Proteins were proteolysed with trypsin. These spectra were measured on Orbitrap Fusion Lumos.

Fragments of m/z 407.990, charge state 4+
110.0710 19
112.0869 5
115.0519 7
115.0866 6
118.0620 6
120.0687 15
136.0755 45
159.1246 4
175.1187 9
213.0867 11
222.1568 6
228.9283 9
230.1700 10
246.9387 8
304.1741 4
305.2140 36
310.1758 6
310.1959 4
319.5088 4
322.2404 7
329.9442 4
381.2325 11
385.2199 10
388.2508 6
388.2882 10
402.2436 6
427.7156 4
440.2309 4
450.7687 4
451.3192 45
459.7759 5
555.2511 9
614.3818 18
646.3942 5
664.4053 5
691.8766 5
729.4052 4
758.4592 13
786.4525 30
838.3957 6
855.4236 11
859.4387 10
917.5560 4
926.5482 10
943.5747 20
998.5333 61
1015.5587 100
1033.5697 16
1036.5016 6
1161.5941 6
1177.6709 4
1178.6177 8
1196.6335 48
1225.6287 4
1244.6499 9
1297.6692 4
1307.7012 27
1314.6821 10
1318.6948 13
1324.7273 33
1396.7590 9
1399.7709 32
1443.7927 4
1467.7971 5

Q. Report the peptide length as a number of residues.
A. Residue count: 8.

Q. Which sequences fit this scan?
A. [TMTpro]-RGERPDYK[TMTpro]
Confidence: strong, 95%

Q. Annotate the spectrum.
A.
b6+: 1015.5587
b6-NH3+: 998.5333
y1+: 451.3192
Y immonium: 136.0755
cleaved tag: 305.2140
b4-NH3+: 786.4525
y2+: 614.3818
b7+: 1178.6177
b7-NH3+: 1161.5941
b4++: 402.2436
R-NH3 immonium: 112.0869
b5++: 450.7687
y3+: 729.4052

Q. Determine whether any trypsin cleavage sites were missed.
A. 1; cleavage was missed after R1.

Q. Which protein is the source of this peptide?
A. Serine/arginine repetitive matrix protein 2 (Srrm2, Q8BTI8), residues 30 to 37.

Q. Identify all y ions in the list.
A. y1, y2 and y3.